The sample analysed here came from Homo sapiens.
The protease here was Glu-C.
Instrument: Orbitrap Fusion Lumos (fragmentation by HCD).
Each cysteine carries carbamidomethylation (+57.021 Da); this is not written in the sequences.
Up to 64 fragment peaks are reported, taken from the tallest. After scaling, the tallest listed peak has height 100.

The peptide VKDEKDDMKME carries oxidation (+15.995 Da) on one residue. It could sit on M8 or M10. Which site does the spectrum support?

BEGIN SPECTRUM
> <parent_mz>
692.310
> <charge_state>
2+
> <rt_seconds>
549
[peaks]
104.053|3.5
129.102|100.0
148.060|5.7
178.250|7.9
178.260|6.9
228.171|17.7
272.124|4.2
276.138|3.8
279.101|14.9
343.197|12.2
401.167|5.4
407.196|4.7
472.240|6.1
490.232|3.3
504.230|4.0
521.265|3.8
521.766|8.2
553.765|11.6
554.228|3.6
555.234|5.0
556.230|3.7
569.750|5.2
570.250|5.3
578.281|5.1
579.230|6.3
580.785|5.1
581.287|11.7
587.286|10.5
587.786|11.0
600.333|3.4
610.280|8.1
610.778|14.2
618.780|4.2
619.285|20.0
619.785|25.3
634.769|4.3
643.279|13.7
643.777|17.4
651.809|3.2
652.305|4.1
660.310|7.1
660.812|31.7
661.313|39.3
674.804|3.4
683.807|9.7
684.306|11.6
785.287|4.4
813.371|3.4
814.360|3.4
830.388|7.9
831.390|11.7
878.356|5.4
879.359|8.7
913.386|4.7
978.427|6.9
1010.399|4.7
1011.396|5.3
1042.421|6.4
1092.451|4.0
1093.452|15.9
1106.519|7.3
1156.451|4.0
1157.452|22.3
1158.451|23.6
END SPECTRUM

Position of the modification: M8. Written out: VKDEKDDM[Oxidation]KME. Judged by y2 at 279.101 and y3 at 407.196, the fit is to M8 and not to M10.

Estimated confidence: 0.98
Annotated peaks: immonium M 104.053; y1 148.060; b2 228.171; y2 279.101; b3 343.197; y3 407.196; b4 472.240; y4-CH4SO 490.232; y4 554.228; b5 600.333; b10^2 618.780; precursor-CH4SO^2 660.310; b7 830.388; y9-CH4SO 1092.451; y9 1156.451